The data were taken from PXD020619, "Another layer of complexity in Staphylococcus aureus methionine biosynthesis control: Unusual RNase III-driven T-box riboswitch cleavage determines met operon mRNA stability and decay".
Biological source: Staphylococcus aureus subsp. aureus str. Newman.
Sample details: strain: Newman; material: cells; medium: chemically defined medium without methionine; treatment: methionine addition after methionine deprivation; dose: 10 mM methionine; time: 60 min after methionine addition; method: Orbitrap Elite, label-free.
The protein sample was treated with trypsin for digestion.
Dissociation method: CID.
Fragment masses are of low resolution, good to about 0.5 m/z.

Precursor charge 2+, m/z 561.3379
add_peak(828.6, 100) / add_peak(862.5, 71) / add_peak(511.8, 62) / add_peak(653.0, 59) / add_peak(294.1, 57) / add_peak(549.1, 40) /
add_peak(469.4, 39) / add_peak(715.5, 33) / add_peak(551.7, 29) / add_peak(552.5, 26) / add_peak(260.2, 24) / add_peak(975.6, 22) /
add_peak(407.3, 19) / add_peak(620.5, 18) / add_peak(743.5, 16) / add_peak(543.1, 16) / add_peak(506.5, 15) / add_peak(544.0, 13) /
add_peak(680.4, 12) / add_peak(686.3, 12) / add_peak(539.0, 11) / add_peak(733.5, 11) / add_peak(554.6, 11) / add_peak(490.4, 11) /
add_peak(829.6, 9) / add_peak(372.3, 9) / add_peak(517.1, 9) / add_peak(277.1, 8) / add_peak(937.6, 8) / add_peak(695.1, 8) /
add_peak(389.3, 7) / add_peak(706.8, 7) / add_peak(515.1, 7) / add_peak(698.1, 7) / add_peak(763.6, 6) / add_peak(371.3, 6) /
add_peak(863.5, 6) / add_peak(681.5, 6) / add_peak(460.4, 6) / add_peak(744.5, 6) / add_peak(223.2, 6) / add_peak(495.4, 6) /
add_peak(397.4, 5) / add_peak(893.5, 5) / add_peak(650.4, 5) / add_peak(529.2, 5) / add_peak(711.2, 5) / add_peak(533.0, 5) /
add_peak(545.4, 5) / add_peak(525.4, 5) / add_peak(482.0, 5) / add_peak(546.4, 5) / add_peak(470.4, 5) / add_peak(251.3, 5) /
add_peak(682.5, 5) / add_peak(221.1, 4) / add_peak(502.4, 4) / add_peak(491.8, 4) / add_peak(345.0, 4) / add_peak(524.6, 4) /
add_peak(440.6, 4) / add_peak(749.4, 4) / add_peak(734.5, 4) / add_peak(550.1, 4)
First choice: VH(cam)INVIEIK
Confidence in the match: fairly high, 85%
Also possible: anything else (very low, 15%)
Mods: carbamidomethylation on H2; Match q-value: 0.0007
Labelled peaks:
* 828.6 = y7
* 862.5 = b7
* 511.8 = y8^2
* 294.1 = b2
* 715.5 = y6
* 552.5 = precursor-H2O^2
* 260.2 = y2
* 975.6 = b8
* 407.3 = b3
* 620.5 = b5
* 733.5 = b6
* 829.6 = y7 M+1
* 372.3 = y3-NH3
* 277.1 = b2-NH3
* 371.3 = y3-H2O
* 863.5 = b7 M+1
* 502.4 = y4
* 734.5 = b6 M+1